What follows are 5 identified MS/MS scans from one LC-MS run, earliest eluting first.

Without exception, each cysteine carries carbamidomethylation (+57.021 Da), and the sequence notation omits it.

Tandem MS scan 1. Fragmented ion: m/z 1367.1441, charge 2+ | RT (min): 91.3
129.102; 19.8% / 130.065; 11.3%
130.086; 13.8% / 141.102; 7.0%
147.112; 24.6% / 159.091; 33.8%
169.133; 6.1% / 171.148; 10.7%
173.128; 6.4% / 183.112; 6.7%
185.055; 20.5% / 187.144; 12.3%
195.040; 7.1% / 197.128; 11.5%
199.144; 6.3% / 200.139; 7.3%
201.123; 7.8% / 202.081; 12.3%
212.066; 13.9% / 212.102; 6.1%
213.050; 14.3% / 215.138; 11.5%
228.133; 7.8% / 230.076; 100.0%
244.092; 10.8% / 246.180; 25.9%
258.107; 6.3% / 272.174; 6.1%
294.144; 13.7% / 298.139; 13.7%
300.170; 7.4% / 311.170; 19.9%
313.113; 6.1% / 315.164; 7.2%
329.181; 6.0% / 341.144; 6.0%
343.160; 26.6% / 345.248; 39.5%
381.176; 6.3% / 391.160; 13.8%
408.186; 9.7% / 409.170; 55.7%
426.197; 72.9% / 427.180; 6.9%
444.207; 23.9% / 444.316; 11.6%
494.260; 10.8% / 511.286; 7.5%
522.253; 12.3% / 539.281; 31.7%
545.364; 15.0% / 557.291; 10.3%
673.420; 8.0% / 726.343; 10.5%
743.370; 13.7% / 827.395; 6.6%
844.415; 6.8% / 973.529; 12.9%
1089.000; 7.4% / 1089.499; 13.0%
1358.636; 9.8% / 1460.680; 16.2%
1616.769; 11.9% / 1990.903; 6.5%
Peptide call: DNLTLWTSDAGVDDQEGNEQTVVVK, probability 0.99
Modifications: none; Formula: C115H181N31O46; Order not fixed by the main ion series: D1-N2, S8-A10, G11-V12, D13-E16, G17-E19
Identified fragments:
129.102; 19.8% [y1-H2O+] / 130.065; 11.3% [n/a]
130.086; 13.8% [y1-NH3+] / 141.102; 7.0% [n/a]
147.112; 24.6% [y1+] / 159.091; 33.8% [immonium W]
169.133; 6.1% [n/a] / 171.148; 10.7% [internal-VV-CO]
173.128; 6.4% [internal-TV-CO] / 183.112; 6.7% [internal-TV-H2O]
185.055; 20.5% [n/a] / 187.144; 12.3% [internal-LT-CO]
195.040; 7.1% [n/a] / 197.128; 11.5% [internal-LT-H2O]
199.144; 6.3% [internal-VV] / 200.139; 7.3% [internal-NL-CO]
201.123; 7.8% [internal-TV] / 202.081; 12.3% [a2+]
212.066; 13.9% [b2-H2O+] / 212.102; 6.1% [n/a]
213.050; 14.3% [b2-NH3+] / 215.138; 11.5% [internal-LT]
228.133; 7.8% [internal-NL] / 230.076; 100.0% [b2+]
244.092; 10.8% [internal-DQ] / 246.180; 25.9% [y2+]
258.107; 6.3% [internal-QE] / 272.174; 6.1% [internal-LW-CO]
294.144; 13.7% [n/a] / 298.139; 13.7% [n/a]
300.170; 7.4% [internal-LW] / 311.170; 19.9% [internal-NLT-H2O]
313.113; 6.1% [n/a] / 315.164; 7.2% [a3+]
329.181; 6.0% [internal-NLT] / 341.144; 6.0% [n/a]
343.160; 26.6% [b3+] / 345.248; 39.5% [y3+]
381.176; 6.3% [n/a] / 391.160; 13.8% [n/a]
408.186; 9.7% [n/a] / 409.170; 55.7% [n/a]
426.197; 72.9% [b4-H2O+] / 427.180; 6.9% [b4-NH3+]
444.207; 23.9% [b4+] / 444.316; 11.6% [y4+]
494.260; 10.8% [n/a] / 511.286; 7.5% [n/a]
522.253; 12.3% [n/a] / 539.281; 31.7% [b5-H2O+]
545.364; 15.0% [y5+] / 557.291; 10.3% [b5+]
673.420; 8.0% [y6+] / 726.343; 10.5% [b6-NH3+]
743.370; 13.7% [b6+] / 827.395; 6.6% [b7-NH3+]
844.415; 6.8% [b7+] / 973.529; 12.9% [y9+]
1089.000; 7.4% [y20++] / 1089.499; 13.0% [y20++ M+1]
1358.636; 9.8% [prec-NH3++] / 1460.680; 16.2% [y13+]
1616.769; 11.9% [y15+] / 1990.903; 6.5% [y19+]

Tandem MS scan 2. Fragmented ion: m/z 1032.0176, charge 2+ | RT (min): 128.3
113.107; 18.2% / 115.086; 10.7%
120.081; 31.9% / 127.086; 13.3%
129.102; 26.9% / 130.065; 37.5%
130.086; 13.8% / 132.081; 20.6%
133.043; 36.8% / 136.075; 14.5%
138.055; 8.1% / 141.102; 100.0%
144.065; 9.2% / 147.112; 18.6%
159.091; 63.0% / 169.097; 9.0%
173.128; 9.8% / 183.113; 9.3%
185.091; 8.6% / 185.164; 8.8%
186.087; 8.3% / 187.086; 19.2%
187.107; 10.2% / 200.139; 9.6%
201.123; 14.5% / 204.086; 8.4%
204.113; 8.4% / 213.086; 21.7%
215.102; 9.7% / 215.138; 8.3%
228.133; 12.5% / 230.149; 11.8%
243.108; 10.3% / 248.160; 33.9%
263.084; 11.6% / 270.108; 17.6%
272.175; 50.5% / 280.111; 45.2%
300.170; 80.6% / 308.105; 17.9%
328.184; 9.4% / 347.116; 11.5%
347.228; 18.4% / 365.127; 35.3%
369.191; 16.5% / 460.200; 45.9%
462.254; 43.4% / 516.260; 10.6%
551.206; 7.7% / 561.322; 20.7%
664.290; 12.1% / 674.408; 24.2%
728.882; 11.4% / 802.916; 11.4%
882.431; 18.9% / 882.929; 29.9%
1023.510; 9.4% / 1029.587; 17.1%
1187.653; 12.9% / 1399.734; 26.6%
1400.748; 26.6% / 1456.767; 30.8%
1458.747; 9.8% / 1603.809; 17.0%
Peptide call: IWCFGPDGTGANILVDVTK, probability 0.99
Modifications: only the fixed ones; Formula: C93H143N23O28S; Order not fixed by the main ion series: I1-W2, P6-D7, G8-T9, G10-I13
Identified fragments:
113.107; 18.2% [n/a] / 115.086; 10.7% [n/a]
120.081; 31.9% [immonium F] / 127.086; 13.3% [n/a]
129.102; 26.9% [y1-H2O+] / 130.065; 37.5% [n/a]
130.086; 13.8% [y1-NH3+] / 132.081; 20.6% [n/a]
133.043; 36.8% [immonium C(cam)] / 136.075; 14.5% [n/a]
138.055; 8.1% [n/a] / 141.102; 100.0% [n/a]
144.065; 9.2% [n/a] / 147.112; 18.6% [y1+]
159.091; 63.0% [immonium W] / 169.097; 9.0% [n/a]
173.128; 9.8% [internal-VT-CO] / 183.113; 9.3% [internal-VT-H2O]
185.091; 8.6% [internal-PD-CO] / 185.164; 8.8% [n/a]
186.087; 8.3% [internal-AN] / 187.086; 19.2% [n/a]
187.107; 10.2% [internal-VD-CO] / 200.139; 9.6% [internal-NI-CO]
201.123; 14.5% [internal-VT] / 204.086; 8.4% [n/a]
204.113; 8.4% [n/a] / 213.086; 21.7% [internal-PD]
215.102; 9.7% [internal-VD] / 215.138; 8.3% [n/a]
228.133; 12.5% [internal-NI] / 230.149; 11.8% [y2-H2O+]
243.108; 10.3% [internal-GAN] / 248.160; 33.9% [y2+]
263.084; 11.6% [n/a] / 270.108; 17.6% [internal-GPD]
272.175; 50.5% [a2+] / 280.111; 45.2% [internal-CF-CO]
300.170; 80.6% [b2+] / 308.105; 17.9% [internal-CF]
328.184; 9.4% [internal-LVD] / 347.116; 11.5% [internal-WC]
347.228; 18.4% [y3+] / 365.127; 35.3% [internal-CFG]
369.191; 16.5% [n/a] / 460.200; 45.9% [b3+]
462.254; 43.4% [y4+] / 516.260; 10.6% [n/a]
551.206; 7.7% [internal-WCFG] / 561.322; 20.7% [y5+]
664.290; 12.1% [b5+] / 674.408; 24.2% [y6+]
728.882; 11.4% [y15++] / 802.916; 11.4% [n/a]
882.431; 18.9% [y17++] / 882.929; 29.9% [y17++ M+1]
1023.510; 9.4% [n/a] / 1029.587; 17.1% [y10+]
1187.653; 12.9% [y12+] / 1399.734; 26.6% [y14+]
1400.748; 26.6% [y14+ M+1] / 1456.767; 30.8% [y15+]
1458.747; 9.8% [n/a] / 1603.809; 17.0% [n/a]

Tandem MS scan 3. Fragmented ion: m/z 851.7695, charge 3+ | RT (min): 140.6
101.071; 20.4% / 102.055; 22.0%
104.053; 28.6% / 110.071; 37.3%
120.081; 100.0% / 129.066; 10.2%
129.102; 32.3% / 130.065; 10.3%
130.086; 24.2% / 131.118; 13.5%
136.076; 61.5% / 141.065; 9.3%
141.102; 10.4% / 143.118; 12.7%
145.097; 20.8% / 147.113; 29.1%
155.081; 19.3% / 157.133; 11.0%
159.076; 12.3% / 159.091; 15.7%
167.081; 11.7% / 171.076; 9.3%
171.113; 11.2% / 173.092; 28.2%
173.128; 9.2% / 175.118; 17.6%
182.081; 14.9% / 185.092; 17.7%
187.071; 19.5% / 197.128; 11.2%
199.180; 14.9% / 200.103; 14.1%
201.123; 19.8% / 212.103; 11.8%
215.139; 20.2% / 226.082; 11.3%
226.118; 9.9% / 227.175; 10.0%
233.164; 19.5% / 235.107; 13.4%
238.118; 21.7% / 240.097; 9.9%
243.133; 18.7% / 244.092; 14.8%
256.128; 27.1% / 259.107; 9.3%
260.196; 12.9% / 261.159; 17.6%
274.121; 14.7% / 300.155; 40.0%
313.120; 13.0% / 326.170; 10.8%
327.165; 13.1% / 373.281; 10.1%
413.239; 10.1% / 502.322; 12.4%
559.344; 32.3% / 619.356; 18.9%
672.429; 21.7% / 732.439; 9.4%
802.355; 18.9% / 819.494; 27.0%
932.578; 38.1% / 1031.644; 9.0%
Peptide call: ATTAQDDVTGDGTTSTVLFIGELLK, probability 0.90
Modifications: none; Formula: C110H181N27O42; Order not fixed by the main ion series: A1-T2, T3-V8, T9-T16
Identified fragments:
101.071; 20.4% [immonium Q] / 102.055; 22.0% [immonium E]
104.053; 28.6% [n/a] / 110.071; 37.3% [n/a]
120.081; 100.0% [immonium F] / 129.066; 10.2% [n/a]
129.102; 32.3% [y1-H2O+] / 130.065; 10.3% [n/a]
130.086; 24.2% [y1-NH3+] / 131.118; 13.5% [n/a]
136.076; 61.5% [n/a] / 141.065; 9.3% [n/a]
141.102; 10.4% [n/a] / 143.118; 12.7% [n/a]
145.097; 20.8% [a2+] / 147.113; 29.1% [y1+]
155.081; 19.3% [b2-H2O+] / 157.133; 11.0% [n/a]
159.076; 12.3% [n/a] / 159.091; 15.7% [n/a]
167.081; 11.7% [n/a] / 171.076; 9.3% [n/a]
171.113; 11.2% [n/a] / 173.092; 28.2% [b2+]
173.128; 9.2% [n/a] / 175.118; 17.6% [n/a]
182.081; 14.9% [n/a] / 185.092; 17.7% [n/a]
187.071; 19.5% [n/a] / 197.128; 11.2% [n/a]
199.180; 14.9% [n/a] / 200.103; 14.1% [n/a]
201.123; 19.8% [n/a] / 212.103; 11.8% [n/a]
215.139; 20.2% [n/a] / 226.082; 11.3% [n/a]
226.118; 9.9% [n/a] / 227.175; 10.0% [n/a]
233.164; 19.5% [n/a] / 235.107; 13.4% [n/a]
238.118; 21.7% [n/a] / 240.097; 9.9% [n/a]
243.133; 18.7% [n/a] / 244.092; 14.8% [n/a]
256.128; 27.1% [b3-H2O+] / 259.107; 9.3% [n/a]
260.196; 12.9% [y2+] / 261.159; 17.6% [n/a]
274.121; 14.7% [n/a] / 300.155; 40.0% [internal-IGE]
313.120; 13.0% [n/a] / 326.170; 10.8% [n/a]
327.165; 13.1% [b4-H2O+] / 373.281; 10.1% [y3+]
413.239; 10.1% [internal-IGEL] / 502.322; 12.4% [y4+]
559.344; 32.3% [y5+] / 619.356; 18.9% [n/a]
672.429; 21.7% [y6+] / 732.439; 9.4% [n/a]
802.355; 18.9% [b8+] / 819.494; 27.0% [y7+]
932.578; 38.1% [y8+] / 1031.644; 9.0% [y9+]

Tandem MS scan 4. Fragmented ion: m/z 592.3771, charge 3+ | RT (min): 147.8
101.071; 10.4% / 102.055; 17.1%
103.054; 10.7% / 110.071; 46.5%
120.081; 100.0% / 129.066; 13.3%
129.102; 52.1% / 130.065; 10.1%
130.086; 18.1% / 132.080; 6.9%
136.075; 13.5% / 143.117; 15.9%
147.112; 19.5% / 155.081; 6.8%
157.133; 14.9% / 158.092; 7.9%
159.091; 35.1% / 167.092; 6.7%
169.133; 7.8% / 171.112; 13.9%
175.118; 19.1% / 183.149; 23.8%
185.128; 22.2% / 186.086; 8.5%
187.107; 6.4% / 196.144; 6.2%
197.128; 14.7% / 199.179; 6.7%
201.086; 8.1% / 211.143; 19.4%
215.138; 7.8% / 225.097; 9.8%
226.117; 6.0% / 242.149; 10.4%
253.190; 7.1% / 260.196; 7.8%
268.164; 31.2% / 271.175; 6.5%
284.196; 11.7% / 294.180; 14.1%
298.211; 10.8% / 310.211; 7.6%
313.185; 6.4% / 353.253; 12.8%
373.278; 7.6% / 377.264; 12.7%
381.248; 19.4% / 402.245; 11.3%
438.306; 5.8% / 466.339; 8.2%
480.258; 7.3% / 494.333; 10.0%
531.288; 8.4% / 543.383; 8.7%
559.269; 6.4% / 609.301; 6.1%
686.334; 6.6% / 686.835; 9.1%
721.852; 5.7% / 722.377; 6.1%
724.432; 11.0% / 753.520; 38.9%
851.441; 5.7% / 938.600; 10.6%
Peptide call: IALLGAAGGIGQPLGLLLK, probability 0.99
Modifications: none; Formula: C83H147N21O21; Order not fixed by the main ion series: I1-A2, L4-G9, G11-Q12, P13-L14, G15-L16
Identified fragments:
101.071; 10.4% [immonium Q] / 102.055; 17.1% [n/a]
103.054; 10.7% [n/a] / 110.071; 46.5% [n/a]
120.081; 100.0% [n/a] / 129.066; 13.3% [n/a]
129.102; 52.1% [y1-H2O+] / 130.065; 10.1% [n/a]
130.086; 18.1% [y1-NH3+] / 132.080; 6.9% [n/a]
136.075; 13.5% [n/a] / 143.117; 15.9% [n/a]
147.112; 19.5% [y1+] / 155.081; 6.8% [n/a]
157.133; 14.9% [a2+] / 158.092; 7.9% [n/a]
159.091; 35.1% [n/a] / 167.092; 6.7% [n/a]
169.133; 7.8% [n/a] / 171.112; 13.9% [n/a]
175.118; 19.1% [n/a] / 183.149; 23.8% [n/a]
185.128; 22.2% [b2+] / 186.086; 8.5% [n/a]
187.107; 6.4% [n/a] / 196.144; 6.2% [n/a]
197.128; 14.7% [n/a] / 199.179; 6.7% [n/a]
201.086; 8.1% [n/a] / 211.143; 19.4% [n/a]
215.138; 7.8% [n/a] / 225.097; 9.8% [n/a]
226.117; 6.0% [n/a] / 242.149; 10.4% [n/a]
253.190; 7.1% [n/a] / 260.196; 7.8% [y2+]
268.164; 31.2% [n/a] / 271.175; 6.5% [n/a]
284.196; 11.7% [n/a] / 294.180; 14.1% [n/a]
298.211; 10.8% [b3+] / 310.211; 7.6% [n/a]
313.185; 6.4% [n/a] / 353.253; 12.8% [n/a]
373.278; 7.6% [y3+] / 377.264; 12.7% [y7++]
381.248; 19.4% [n/a] / 402.245; 11.3% [n/a]
438.306; 5.8% [n/a] / 466.339; 8.2% [n/a]
480.258; 7.3% [n/a] / 494.333; 10.0% [n/a]
531.288; 8.4% [n/a] / 543.383; 8.7% [y5+]
559.269; 6.4% [n/a] / 609.301; 6.1% [n/a]
686.334; 6.6% [n/a] / 686.835; 9.1% [n/a]
721.852; 5.7% [n/a] / 722.377; 6.1% [n/a]
724.432; 11.0% [b9+] / 753.520; 38.9% [y7+]
851.441; 5.7% [n/a] / 938.600; 10.6% [y9+]

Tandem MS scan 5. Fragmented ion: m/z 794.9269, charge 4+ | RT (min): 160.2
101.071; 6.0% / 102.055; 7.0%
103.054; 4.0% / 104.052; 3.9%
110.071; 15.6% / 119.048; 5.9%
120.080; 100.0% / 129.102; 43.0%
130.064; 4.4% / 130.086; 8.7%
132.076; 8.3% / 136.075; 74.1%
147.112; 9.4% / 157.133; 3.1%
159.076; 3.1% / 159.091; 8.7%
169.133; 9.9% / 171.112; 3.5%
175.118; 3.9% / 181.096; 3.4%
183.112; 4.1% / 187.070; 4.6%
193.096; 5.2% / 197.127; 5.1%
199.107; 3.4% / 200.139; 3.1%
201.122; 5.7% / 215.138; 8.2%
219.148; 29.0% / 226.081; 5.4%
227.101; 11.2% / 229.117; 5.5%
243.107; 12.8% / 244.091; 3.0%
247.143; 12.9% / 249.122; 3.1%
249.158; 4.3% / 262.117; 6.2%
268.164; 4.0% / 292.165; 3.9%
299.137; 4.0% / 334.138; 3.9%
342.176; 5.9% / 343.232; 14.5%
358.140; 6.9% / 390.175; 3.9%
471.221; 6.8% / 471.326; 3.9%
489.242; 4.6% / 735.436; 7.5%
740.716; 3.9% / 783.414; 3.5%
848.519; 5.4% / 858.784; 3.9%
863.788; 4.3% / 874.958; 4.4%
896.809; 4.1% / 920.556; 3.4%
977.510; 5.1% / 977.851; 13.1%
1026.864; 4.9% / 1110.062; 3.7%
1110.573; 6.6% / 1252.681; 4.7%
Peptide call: VFNQVEIKPEMIGYYLGEFAITYKPVK, probability 0.90
Modifications: none; Formula: C152H230N32O40S; Order not fixed by the main ion series: V1-F2, N3-Q4, E6-K8, P9-I12, G13-L16, G17-A20, T22-Y23, P25-V26
Identified fragments:
101.071; 6.0% [immonium Q] / 102.055; 7.0% [immonium E]
103.054; 4.0% [n/a] / 104.052; 3.9% [immonium M]
110.071; 15.6% [n/a] / 119.048; 5.9% [n/a]
120.080; 100.0% [immonium F] / 129.102; 43.0% [y1-H2O+]
130.064; 4.4% [n/a] / 130.086; 8.7% [y1-NH3+]
132.076; 8.3% [n/a] / 136.075; 74.1% [immonium Y]
147.112; 9.4% [y1+] / 157.133; 3.1% [n/a]
159.076; 3.1% [internal-GE-CO] / 159.091; 8.7% [n/a]
169.133; 9.9% [internal-PV-CO] / 171.112; 3.5% [internal-IG]
175.118; 3.9% [n/a] / 181.096; 3.4% [n/a]
183.112; 4.1% [n/a] / 187.070; 4.6% [internal-GE]
193.096; 5.2% [n/a] / 197.127; 5.1% [internal-PV]
199.107; 3.4% [internal-PE-CO] / 200.139; 3.1% [n/a]
201.122; 5.7% [internal-VE-CO] / 215.138; 8.2% [internal-IT]
219.148; 29.0% [a2+] / 226.081; 5.4% [n/a]
227.101; 11.2% [internal-PE] / 229.117; 5.5% [internal-VE]
243.107; 12.8% [internal-NQ] / 244.091; 3.0% [n/a]
247.143; 12.9% [b2+] / 249.122; 3.1% [n/a]
249.158; 4.3% [n/a] / 262.117; 6.2% [internal-FN]
268.164; 4.0% [n/a] / 292.165; 3.9% [internal-YK]
299.137; 4.0% [n/a] / 334.138; 3.9% [internal-GEF]
342.176; 5.9% [internal-NQV] / 343.232; 14.5% [y3+]
358.140; 6.9% [internal-PEM] / 390.175; 3.9% [internal-FNQ]
471.221; 6.8% [internal-PEMI] / 471.326; 3.9% [y4+]
489.242; 4.6% [b4+] / 735.436; 7.5% [y6+]
740.716; 3.9% [n/a] / 783.414; 3.5% [n/a]
848.519; 5.4% [y7+] / 858.784; 3.9% [n/a]
863.788; 4.3% [y22+++] / 874.958; 4.4% [y15++]
896.809; 4.1% [y23+++] / 920.556; 3.4% [n/a]
977.510; 5.1% [y25+++] / 977.851; 13.1% [y25+++ M+1]
1026.864; 4.9% [n/a] / 1110.062; 3.7% [y19++]
1110.573; 6.6% [y19++ M+1] / 1252.681; 4.7% [y11+]

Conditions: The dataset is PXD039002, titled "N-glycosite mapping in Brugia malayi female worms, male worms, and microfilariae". Sample species: Brugia malayi. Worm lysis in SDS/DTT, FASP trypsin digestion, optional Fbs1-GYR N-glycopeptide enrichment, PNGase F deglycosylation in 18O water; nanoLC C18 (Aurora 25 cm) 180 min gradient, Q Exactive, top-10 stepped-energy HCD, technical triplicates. Sample details: material: microfilariae; time: microfilariae; treatment: PNGase F deglycosylation in 18O water; extract: total tryptic peptides (no enrichment). The proteins were cleaved with trypsin. Acquired on Q Exactive with HCD.